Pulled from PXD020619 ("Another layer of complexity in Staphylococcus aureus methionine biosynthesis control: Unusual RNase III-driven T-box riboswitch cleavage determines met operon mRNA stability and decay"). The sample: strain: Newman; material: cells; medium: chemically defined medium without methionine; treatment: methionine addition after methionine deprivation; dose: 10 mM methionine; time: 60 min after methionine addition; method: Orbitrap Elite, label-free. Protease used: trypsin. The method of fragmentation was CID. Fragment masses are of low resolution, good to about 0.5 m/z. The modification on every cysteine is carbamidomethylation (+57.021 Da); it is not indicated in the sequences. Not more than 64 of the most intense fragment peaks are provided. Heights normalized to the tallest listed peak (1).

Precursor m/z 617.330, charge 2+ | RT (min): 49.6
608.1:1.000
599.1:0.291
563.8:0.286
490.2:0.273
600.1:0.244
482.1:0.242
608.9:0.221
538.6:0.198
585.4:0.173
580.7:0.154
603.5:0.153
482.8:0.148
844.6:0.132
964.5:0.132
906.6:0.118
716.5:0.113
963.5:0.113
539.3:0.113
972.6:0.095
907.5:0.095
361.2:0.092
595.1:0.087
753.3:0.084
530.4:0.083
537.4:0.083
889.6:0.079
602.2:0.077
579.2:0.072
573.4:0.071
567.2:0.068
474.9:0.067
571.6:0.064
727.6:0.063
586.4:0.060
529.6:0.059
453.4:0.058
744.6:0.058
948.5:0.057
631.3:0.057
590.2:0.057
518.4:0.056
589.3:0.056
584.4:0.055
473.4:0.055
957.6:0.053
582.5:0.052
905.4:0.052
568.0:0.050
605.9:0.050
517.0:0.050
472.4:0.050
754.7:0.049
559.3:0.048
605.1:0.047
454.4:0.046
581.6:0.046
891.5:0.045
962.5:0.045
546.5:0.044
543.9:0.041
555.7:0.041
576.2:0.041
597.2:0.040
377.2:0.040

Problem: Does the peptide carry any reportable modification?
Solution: Yes. What should be reported: oxidation on M1.

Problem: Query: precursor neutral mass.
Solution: The m/z less the proton mass (1.00728), all multiplied by 2, is 1232.645 Da.

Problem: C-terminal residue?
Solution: Lysine (K).

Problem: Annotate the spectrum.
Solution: y3+ +TLK at 361.2, y5+ +IE at 603.5, y6+ +L at 716.5, y7+ +Q at 844.6, y8+ +Q at 972.6, y9++ +N at 543.9, b4+ at 518.4, b5+ +L at 631.3, y4-H2O+ at 472.4, y5-H2O+ at 585.4, y4+ or a4+ at 490.2, p-H2O++ at 608.1

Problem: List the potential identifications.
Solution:
- M(ox)NQQLIETLK 99%

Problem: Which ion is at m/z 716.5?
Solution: The signal at m/z 716.5 corresponds to y6+, namely the last 6 residues (LIETLK), charge 1+.

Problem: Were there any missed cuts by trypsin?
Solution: None present.

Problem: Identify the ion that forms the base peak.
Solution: The signal at m/z 608.1 corresponds to p-H2O++, namely the whole peptide after loss of water.